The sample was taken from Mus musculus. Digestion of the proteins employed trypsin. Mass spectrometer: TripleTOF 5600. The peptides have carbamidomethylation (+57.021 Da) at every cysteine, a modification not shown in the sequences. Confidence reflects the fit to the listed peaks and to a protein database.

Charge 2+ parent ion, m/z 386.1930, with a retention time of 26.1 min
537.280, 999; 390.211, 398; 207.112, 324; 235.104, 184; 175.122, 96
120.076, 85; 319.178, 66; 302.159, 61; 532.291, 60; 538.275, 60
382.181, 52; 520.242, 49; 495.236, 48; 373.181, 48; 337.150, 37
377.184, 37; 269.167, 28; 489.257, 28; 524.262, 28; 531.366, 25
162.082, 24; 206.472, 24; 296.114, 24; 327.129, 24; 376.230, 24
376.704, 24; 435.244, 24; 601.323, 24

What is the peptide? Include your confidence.
* SFFASGR | probable

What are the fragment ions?
537.280 y5, 390.211 y4, 207.112 a2, 235.104 b2, 175.122 y1, 319.178 y3, 382.181 b3, 520.242 y5-NH3, 373.181 y4-NH3, 377.184 precursor-H2O++